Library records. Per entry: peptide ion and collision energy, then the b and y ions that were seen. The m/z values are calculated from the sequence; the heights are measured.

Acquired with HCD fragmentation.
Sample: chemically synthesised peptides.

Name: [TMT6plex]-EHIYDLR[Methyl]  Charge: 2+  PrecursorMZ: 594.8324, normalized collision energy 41
mz 302.219, ab 100, id y2
mz 496.272, ab 34, id b2
mz 189.135, ab 32, id y1
mz 359.213, ab 22, id b1
mz 887.446, ab 11, id b5
mz 609.356, ab 10, id b3
mz 444.227, ab 6, id b5++
mz 772.419, ab 3, id b4
mz 830.452, ab 3, id y6
mz 580.309, ab 2, id y4
mz 693.393, ab 2, id y5
mz 417.246, ab 1, id y3

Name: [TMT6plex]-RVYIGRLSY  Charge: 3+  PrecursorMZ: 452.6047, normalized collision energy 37
mz 595.320, ab 100, id y5
mz 708.404, ab 61, id y6
mz 182.081, ab 40, id y1
mz 193.639, ab 30, id b1++
mz 871.467, ab 27, id y7
mz 409.758, ab 23, id b5++
mz 269.113, ab 19, id y2
mz 381.247, ab 11, id b4++
mz 970.536, ab 11, id y8
mz 818.509, ab 8, id b5
mz 243.174, ab 5, id b2++
mz 324.705, ab 5, id b3++
mz 386.271, ab 5, id b1
mz 487.809, ab 4, id b6++
mz 648.403, ab 4, id b3

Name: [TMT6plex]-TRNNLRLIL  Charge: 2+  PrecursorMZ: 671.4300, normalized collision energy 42
mz 492.799, ab 100, id b6++
mz 605.883, ab 26, id b8++
mz 245.186, ab 21, id y2
mz 549.341, ab 19, id b7++
mz 828.489, ab 19, id b5
mz 358.206, ab 15, id b4++
mz 855.541, ab 15, id y7
mz 331.218, ab 13, id b1
mz 487.319, ab 13, id b2
mz 414.748, ab 9, id b5++
mz 506.325, ab 9, id y8++
mz 514.371, ab 9, id y4
mz 601.362, ab 9, id b3
mz 715.405, ab 9, id b4
mz 132.102, ab 8, id y1
mz 627.455, ab 8, id y5
mz 741.498, ab 8, id y6
mz 1011.642, ab 6, id y8

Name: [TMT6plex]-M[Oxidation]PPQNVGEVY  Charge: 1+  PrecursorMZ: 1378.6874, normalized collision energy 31
mz 1002.489, ab 100, id y9
mz 377.206, ab 14, id b1
mz 905.436, ab 8, id y8
mz 813.413, ab 7, id b5
mz 1098.545, ab 5, id b8
mz 912.481, ab 4, id b6
mz 1197.614, ab 3, id b9
mz 474.258, ab 2, id b2
mz 699.370, ab 2, id b4
mz 969.503, ab 1, id b7

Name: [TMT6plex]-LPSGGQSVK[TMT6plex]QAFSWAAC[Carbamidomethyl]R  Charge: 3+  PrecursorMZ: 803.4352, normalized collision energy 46
mz 343.254, ab 100, id b1
mz 175.119, ab 56, id y1
mz 406.187, ab 14, id y3
mz 477.224, ab 14, id y4
mz 968.441, ab 12, id y8
mz 335.150, ab 11, id y2
mz 750.335, ab 11, id y6
mz 663.303, ab 10, id y5
mz 1096.499, ab 10, id y9
mz 856.473, ab 9, id b7
mz 720.932, ab 8, id b10++
mz 897.404, ab 8, id y7
mz 584.361, ab 7, id b4
mz 641.382, ab 7, id b5
mz 527.339, ab 6, id b3
mz 440.307, ab 5, id b2
mz 769.441, ab 5, id b6
mz 955.541, ab 5, id b8
mz 829.985, ab 4, id b12++
mz 873.501, ab 4, id b13++
mz 656.903, ab 3, id b9++
mz 756.451, ab 3, id b11++